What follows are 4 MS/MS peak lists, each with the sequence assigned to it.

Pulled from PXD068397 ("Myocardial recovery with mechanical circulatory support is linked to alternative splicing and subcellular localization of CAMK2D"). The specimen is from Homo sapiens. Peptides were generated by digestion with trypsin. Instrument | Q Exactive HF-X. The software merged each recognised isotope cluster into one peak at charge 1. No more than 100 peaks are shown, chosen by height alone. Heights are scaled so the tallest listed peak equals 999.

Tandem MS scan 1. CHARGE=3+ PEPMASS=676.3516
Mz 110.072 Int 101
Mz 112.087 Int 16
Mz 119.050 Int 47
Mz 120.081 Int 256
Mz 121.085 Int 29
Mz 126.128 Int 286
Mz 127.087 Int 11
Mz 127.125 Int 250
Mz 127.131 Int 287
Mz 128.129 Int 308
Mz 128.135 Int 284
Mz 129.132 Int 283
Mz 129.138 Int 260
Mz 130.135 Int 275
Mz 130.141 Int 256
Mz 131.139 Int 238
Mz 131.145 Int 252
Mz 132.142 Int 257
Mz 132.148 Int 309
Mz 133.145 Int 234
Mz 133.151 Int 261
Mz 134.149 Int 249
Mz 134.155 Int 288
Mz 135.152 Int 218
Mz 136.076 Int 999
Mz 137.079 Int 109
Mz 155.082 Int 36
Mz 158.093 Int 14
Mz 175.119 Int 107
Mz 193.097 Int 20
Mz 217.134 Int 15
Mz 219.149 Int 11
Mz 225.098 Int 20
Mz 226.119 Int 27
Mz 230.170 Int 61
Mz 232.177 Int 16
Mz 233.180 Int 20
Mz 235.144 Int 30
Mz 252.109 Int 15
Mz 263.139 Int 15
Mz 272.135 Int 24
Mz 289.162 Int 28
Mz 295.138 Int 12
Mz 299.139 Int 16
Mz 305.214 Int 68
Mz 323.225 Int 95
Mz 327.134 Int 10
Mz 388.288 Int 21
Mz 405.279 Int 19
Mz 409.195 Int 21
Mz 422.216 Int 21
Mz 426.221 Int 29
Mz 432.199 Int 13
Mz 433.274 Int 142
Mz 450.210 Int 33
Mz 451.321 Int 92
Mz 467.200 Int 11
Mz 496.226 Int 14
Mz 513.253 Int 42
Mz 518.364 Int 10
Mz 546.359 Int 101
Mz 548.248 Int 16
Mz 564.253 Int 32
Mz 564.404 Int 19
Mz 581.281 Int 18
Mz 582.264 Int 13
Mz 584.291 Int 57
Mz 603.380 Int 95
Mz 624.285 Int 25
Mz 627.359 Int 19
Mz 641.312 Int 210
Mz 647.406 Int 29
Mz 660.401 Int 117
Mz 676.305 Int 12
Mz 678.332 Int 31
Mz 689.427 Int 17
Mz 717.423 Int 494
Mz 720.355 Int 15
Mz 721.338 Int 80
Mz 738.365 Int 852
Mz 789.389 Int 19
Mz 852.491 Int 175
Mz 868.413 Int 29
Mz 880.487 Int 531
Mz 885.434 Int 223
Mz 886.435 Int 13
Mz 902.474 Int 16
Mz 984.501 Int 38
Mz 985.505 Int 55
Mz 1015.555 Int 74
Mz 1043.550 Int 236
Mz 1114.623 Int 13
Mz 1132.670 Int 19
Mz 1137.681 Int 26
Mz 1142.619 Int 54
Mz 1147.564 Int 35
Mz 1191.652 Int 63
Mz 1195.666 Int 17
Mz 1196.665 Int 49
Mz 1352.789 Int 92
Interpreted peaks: {"175.119": "y1", "289.162": "y2", "426.221": "y3", "513.253": "y4", "584.291": "y5", "641.312": "y6", "738.365": "y7", "885.434": "y8", "984.501": "y9", "1147.564": "y10", "433.274": "b1", "546.359": "b2", "603.380": "b3", "660.401": "b4", "717.423": "b5", "880.487": "b6", "1043.550": "b7", "1142.619": "b8", "158.093": "y1-NH3", "272.135": "y2-NH3", "409.195": "y3-NH3", "496.226": "y4-NH3", "624.285": "y6-NH3", "720.355": "y7-H2O", "721.338": "y7-NH3", "868.413": "y8-NH3", "405.279": "a1", "518.364": "a2", "689.427": "a5", "852.491": "a6", "1015.555": "a7", "1114.623": "a8", "127.087": "int. PG-CO", "155.082": "int. PG", "225.098": "int. SH", "226.119": "int. PGA", "235.144": "int. YV-CO", "252.109": "int. HN", "263.139": "int. YV", "299.139": "int. YY-CO", "327.134": "int. YY", "450.210": "int. PGASH", "564.253": "int. PGASHN", "110.072": "imm. H", "112.087": "imm. R-NH3", "120.081": "imm. F", "136.076": "imm. Y", "305.214": "intact tag", "126.128": "reporter", "127.125": "reporter", "127.131": "reporter", "128.129": "reporter", "128.135": "reporter", "129.132": "reporter", "129.138": "reporter", "130.135": "reporter", "130.141": "reporter", "131.139": "reporter", "131.145": "reporter", "132.142": "reporter", "132.148": "reporter", "133.145": "reporter", "133.151": "reporter", "134.149": "reporter", "134.155": "reporter", "135.152": "reporter", "121.085": "imm. F M+1", "137.079": "imm. Y M+1", "886.435": "y8 M+1"}
Sequence: (tmtpro)-QLGGGYYVFPGASHNR
Assignment confidence: secure
Error: -0.8 ppm | Intensity explained: 92% | Stretches of unproven order: none

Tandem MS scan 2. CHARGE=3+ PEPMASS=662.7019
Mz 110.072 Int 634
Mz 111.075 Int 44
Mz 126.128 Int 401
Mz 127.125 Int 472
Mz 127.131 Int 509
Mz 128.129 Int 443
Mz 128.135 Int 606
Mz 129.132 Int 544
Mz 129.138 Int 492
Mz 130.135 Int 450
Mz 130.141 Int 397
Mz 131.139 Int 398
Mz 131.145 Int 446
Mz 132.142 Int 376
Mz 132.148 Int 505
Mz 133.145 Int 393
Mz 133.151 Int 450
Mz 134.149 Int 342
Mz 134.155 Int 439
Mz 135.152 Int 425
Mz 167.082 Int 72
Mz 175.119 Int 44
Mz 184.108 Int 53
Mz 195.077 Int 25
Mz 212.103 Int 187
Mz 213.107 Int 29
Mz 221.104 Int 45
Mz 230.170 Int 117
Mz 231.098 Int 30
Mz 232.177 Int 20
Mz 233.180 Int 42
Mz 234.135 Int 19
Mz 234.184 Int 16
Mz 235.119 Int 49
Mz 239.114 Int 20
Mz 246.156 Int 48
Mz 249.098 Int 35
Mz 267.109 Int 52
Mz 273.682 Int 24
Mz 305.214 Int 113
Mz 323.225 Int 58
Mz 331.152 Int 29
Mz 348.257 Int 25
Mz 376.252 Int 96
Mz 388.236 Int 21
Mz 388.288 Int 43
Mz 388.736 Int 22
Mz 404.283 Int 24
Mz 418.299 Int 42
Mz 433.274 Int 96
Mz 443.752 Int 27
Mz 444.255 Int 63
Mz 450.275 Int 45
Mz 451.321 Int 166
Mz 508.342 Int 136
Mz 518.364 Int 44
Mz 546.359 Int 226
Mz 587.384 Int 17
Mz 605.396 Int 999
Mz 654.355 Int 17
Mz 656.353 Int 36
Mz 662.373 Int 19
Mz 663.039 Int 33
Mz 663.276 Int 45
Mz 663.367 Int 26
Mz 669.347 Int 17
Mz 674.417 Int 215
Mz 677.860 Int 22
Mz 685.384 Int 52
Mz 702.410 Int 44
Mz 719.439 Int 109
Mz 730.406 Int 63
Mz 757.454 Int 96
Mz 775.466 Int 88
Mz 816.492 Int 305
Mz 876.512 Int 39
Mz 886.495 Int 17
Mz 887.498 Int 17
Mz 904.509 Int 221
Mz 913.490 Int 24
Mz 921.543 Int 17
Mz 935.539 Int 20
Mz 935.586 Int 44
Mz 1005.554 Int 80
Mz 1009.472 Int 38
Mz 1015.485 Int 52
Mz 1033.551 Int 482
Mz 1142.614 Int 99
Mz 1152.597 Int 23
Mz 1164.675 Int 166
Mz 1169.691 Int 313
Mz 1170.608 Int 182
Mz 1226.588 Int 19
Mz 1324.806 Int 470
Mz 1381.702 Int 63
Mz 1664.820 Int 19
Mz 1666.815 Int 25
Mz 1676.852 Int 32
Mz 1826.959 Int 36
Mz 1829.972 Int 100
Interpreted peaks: {"451.321": "y1", "508.342": "y2", "605.396": "y3", "719.439": "y4", "816.492": "y5", "376.252": "b1", "433.274": "b2", "546.359": "b3", "674.417": "b4", "775.466": "b5", "904.509": "b6", "1033.551": "b7", "1170.608": "b8", "1381.702": "b10", "587.384": "y3-H2O", "702.410": "y4-NH3", "757.454": "b5-H2O", "886.495": "b6-H2O", "1152.597": "b8-H2O", "348.257": "a1", "518.364": "a3", "876.512": "a6", "1005.554": "a7", "1142.614": "a8", "184.108": "int. PN-CO", "212.103": "int. PN", "231.098": "int. TE", "235.119": "int. HP", "239.114": "int. EH-CO", "249.098": "int. EH-H2O", "267.109": "int. EH", "110.072": "imm. H", "305.214": "intact tag", "126.128": "reporter", "127.125": "reporter", "127.131": "reporter", "128.129": "reporter", "128.135": "reporter", "129.132": "reporter", "129.138": "reporter", "130.135": "reporter", "130.141": "reporter", "131.139": "reporter", "131.145": "reporter", "132.142": "reporter", "132.148": "reporter", "133.145": "reporter", "133.151": "reporter", "134.149": "reporter", "134.155": "reporter", "135.152": "reporter", "111.075": "imm. H M+1", "213.107": "int. PN M+1", "887.498": "b6-H2O M+1"}
Sequence: (tmtpro)-AGIQTEEHPNPGK(tmtpro)
Assignment confidence: secure
Error: +0.6 ppm | Intensity explained: 84% | Stretches of unproven order: none

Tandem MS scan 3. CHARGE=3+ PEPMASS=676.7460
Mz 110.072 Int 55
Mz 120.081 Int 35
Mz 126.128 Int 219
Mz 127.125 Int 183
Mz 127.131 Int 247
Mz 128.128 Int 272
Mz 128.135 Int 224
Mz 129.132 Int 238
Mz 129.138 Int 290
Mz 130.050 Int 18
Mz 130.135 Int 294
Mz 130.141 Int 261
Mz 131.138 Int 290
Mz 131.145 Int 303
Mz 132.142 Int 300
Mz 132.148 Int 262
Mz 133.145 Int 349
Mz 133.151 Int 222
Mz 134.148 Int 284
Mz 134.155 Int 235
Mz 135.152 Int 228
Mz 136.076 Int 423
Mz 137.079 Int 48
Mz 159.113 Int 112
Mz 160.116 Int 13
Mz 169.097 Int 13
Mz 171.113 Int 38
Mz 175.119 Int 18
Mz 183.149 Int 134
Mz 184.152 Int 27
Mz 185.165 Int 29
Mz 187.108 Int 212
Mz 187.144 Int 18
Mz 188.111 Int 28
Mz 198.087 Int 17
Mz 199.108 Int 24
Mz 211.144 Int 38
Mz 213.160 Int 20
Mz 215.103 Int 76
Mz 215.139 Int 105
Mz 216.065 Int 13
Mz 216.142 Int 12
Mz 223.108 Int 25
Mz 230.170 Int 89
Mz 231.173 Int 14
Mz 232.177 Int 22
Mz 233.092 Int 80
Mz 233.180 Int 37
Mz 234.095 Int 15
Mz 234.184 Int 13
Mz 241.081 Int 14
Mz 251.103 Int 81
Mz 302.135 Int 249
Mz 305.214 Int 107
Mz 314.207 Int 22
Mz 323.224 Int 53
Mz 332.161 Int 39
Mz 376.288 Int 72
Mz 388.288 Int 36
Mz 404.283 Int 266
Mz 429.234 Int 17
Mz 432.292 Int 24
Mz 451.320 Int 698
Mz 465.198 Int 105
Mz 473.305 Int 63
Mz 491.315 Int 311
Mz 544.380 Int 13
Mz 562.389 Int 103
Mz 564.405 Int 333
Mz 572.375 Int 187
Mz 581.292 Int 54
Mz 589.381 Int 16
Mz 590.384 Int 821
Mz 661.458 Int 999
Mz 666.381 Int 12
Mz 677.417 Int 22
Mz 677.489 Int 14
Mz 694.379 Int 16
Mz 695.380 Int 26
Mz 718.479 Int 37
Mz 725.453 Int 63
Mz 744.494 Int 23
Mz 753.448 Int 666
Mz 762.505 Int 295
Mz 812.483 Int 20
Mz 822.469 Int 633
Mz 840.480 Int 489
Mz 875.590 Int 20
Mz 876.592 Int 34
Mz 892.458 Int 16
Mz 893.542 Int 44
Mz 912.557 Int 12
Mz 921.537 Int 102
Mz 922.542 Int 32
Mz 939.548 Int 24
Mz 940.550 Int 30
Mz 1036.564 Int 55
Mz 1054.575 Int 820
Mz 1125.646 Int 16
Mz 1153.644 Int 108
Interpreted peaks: {"451.320": "y1", "564.405": "y2", "661.458": "y3", "762.505": "y4", "875.590": "y5", "404.283": "b1", "491.315": "b2", "590.384": "b3", "753.448": "b4", "840.480": "b5", "939.548": "b6", "1054.575": "b7", "1153.644": "b8", "744.494": "y4-H2O", "473.305": "b2-H2O", "572.375": "b3-H2O", "822.469": "b5-H2O", "921.537": "b6-H2O", "1036.564": "b7-H2O", "376.288": "a1", "562.389": "a3", "725.453": "a4", "812.483": "a5", "1125.646": "a8", "159.113": "int. SV-CO", "169.097": "int. SV-H2O", "171.113": "int. TP-CO", "183.149": "int. PL-CO", "185.165": "int. VI-CO", "187.108": "int. SV", "187.144": "int. IT-CO", "199.108": "int. TP", "211.144": "int. PL", "213.160": "int. VI", "215.103": "int. VD", "215.139": "int. IT", "223.108": "int. YS-CO", "233.092": "int. YS-H2O", "251.103": "int. YS", "302.135": "int. SVD", "314.207": "int. VIT", "429.234": "int. DVIT", "465.198": "int. YSVD", "136.076": "imm. Y", "305.214": "intact tag", "126.128": "reporter", "127.125": "reporter", "127.131": "reporter", "128.128": "reporter", "128.135": "reporter", "129.132": "reporter", "129.138": "reporter", "130.135": "reporter", "130.141": "reporter", "131.138": "reporter", "131.145": "reporter", "132.142": "reporter", "132.148": "reporter", "133.145": "reporter", "133.151": "reporter", "134.148": "reporter", "134.155": "reporter", "135.152": "reporter", "137.079": "imm. Y M+1", "160.116": "int. SV-CO M+1", "184.152": "int. PL-CO M+1", "188.111": "int. SV M+1", "216.142": "int. IT M+1", "234.095": "int. YS-H2O M+1", "922.542": "b6-H2O M+1"}
Sequence: (tmtpro)-VSVYSVDVITPLK(tmtpro)
Assignment confidence: secure
Error: -0.1 ppm | Intensity explained: 94% | Stretches of unproven order: none

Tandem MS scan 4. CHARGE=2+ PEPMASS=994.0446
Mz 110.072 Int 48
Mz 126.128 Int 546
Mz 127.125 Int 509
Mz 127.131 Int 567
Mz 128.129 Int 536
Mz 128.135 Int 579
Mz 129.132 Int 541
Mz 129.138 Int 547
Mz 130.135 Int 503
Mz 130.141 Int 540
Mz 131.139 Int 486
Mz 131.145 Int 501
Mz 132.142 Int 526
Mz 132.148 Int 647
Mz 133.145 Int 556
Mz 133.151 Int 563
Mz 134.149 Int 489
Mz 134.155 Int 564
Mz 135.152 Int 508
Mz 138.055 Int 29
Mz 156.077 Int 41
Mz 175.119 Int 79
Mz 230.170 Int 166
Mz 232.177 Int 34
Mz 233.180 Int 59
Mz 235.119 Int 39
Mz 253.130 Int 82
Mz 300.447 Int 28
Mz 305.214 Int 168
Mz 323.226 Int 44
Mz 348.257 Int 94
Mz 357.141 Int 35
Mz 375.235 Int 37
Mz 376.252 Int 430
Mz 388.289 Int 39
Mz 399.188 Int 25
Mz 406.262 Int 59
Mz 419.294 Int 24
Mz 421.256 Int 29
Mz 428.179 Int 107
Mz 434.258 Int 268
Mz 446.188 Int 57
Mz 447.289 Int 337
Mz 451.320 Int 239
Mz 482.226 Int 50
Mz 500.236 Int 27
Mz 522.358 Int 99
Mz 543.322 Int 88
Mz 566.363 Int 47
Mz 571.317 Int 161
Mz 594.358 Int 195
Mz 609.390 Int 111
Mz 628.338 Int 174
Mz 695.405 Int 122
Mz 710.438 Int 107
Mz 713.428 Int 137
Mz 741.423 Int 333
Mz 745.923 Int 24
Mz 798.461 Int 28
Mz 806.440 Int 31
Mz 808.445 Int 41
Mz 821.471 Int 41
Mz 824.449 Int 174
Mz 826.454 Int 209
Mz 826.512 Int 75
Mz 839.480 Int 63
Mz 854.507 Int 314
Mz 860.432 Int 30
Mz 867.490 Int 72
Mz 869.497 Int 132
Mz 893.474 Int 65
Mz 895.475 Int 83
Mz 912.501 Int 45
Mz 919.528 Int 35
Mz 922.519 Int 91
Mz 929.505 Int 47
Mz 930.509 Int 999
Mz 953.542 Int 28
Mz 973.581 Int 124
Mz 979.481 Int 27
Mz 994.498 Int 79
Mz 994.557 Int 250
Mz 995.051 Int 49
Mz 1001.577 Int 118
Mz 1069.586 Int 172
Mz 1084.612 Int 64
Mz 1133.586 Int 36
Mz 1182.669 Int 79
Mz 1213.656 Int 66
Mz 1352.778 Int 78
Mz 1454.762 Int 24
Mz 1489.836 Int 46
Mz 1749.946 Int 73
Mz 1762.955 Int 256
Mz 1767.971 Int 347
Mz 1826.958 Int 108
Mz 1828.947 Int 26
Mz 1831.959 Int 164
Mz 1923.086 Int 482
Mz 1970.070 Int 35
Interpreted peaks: {"451.320": "y1", "522.358": "y2", "609.390": "y3", "710.438": "y4", "839.480": "y5", "1133.586": "y7", "434.258": "b1", "571.317": "b2", "628.338": "b3", "741.423": "b4", "854.507": "b5", "1001.577": "b6", "821.471": "y5-H2O", "922.519": "y6-CH4SO", "1069.586": "y7-CH4SO", "1182.669": "y8-CH4SO", "1352.778": "y10-CH4SO", "1489.836": "y11-CH4SO", "1084.612": "b7-CH4SO", "1213.656": "b8-CH4SO", "406.262": "a1", "543.322": "a2", "713.428": "a4", "826.512": "a5", "973.581": "a6", "421.256": "int. HGLI", "110.072": "imm. H", "305.214": "intact tag", "126.128": "reporter", "127.125": "reporter", "127.131": "reporter", "128.129": "reporter", "128.135": "reporter", "129.132": "reporter", "129.138": "reporter", "130.135": "reporter", "130.141": "reporter", "131.139": "reporter", "131.145": "reporter", "132.142": "reporter", "132.148": "reporter", "133.145": "reporter", "133.151": "reporter", "134.149": "reporter", "134.155": "reporter", "135.152": "reporter"}
Sequence: (tmtpro)-EHGLIFM(ox)ETSAK(tmtpro)
Assignment confidence: secure
Error: +0.3 ppm | Intensity explained: 68% | Stretches of unproven order: none